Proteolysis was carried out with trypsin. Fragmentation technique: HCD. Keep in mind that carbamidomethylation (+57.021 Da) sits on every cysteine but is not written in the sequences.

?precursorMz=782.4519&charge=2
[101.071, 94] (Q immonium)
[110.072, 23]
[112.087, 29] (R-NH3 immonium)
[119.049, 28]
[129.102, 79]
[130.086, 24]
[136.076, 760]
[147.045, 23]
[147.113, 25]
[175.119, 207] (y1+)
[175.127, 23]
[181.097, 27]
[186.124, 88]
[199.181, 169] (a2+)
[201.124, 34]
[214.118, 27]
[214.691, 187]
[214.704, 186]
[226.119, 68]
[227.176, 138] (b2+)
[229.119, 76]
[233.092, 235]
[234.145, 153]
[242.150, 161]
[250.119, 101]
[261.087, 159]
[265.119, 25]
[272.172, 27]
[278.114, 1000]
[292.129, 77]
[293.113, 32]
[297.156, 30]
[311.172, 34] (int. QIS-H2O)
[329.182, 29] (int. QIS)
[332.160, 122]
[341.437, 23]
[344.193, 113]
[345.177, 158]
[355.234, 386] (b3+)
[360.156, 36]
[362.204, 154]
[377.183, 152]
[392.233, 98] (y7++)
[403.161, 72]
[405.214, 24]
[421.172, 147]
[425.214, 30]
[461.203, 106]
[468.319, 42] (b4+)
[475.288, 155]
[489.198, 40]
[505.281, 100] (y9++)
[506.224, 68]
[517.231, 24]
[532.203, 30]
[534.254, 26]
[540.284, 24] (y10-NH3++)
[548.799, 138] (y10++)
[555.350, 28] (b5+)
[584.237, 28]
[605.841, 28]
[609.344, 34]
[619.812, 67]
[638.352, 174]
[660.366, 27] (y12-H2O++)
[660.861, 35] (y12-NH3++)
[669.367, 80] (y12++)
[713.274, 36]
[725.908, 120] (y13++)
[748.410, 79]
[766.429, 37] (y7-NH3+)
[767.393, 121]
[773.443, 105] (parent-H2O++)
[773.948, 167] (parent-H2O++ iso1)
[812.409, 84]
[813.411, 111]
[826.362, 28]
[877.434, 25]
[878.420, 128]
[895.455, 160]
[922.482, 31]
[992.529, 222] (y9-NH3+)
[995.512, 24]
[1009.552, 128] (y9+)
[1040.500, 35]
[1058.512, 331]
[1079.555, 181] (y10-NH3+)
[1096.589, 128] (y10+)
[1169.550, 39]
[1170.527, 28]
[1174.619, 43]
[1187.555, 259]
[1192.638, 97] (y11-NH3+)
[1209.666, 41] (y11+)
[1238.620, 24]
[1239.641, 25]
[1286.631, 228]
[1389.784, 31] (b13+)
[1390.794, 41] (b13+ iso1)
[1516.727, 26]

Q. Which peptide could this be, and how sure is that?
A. ILQISPEGPLQGRR 0.99

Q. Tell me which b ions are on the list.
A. b2, b3, b4, b5 and b13.

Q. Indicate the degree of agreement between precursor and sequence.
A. Since the calculated m/z is 782.4519, the error works out to 0.0 ppm.

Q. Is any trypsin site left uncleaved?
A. 1 altogether: after R13.

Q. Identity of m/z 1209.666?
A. The signal at m/z 1209.666 is annotated y11+: the last 11 residues (ISPEGPLQGRR), charge 1+.